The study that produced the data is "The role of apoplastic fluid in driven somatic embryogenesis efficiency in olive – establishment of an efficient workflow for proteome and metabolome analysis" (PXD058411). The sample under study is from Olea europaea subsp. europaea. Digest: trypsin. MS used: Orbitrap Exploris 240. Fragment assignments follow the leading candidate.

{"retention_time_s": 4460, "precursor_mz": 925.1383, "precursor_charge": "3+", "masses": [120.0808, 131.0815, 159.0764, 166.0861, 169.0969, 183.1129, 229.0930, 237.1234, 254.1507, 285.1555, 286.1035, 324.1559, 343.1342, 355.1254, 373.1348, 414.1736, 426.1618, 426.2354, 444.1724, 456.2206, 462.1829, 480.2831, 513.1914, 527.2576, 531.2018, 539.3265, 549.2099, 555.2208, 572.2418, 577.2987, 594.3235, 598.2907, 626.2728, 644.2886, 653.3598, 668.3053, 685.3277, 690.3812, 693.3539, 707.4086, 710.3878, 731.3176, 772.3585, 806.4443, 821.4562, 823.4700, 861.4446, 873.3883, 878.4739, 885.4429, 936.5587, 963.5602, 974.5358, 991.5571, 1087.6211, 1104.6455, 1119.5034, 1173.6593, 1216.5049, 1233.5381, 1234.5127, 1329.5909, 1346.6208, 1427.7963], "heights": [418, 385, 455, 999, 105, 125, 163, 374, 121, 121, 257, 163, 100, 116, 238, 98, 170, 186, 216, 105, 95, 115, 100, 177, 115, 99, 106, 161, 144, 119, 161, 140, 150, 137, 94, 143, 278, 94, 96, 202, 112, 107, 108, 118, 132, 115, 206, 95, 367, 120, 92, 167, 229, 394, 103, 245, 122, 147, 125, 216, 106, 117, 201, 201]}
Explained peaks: 166.0861 = y1, 120.0808 = immonium F, 237.1234 = y2, 286.1035 = b3-H2O, 373.1348 = b4-H2O, 1233.5381 = b13, 444.1724 = b5-H2O, 1427.7963 = y14, 1346.6208 = b14, 426.2354 = int. PTLN, 324.1559 = y3, 594.3235 = int. PAPTLN, 644.2886 = b7-H2O, 1216.5049 = b13-NH3, 1119.5034 = b12, 285.1555 = int. LNG, 1329.5909 = b14-NH3, 531.2018 = b6-H2O, 480.2831 = int. PAPTL, 731.3176 = b8-H2O, 549.2099 = b6, 456.2206 = int. NNNI, 343.1342 = int. NNN, 414.1736 = int. ANNN, 873.3883 = b10-H2O, 462.1829 = b5, 653.3598 = int. PTLNLN
Sequence: DSTSASLSAANNNIPAPTLNLNGLISAF
Confidence: probable
Close rivals: none found
Mods: none | Formula: C119H193N33O43 | Mass error: +0.0 ppm | Cleavages seen: 8 of 27 | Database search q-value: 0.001 | Species: Olea europaea | Neutral mass: 2772.393 Da | Stretches of unproven order: D1-A5, L7-N12, P15-I25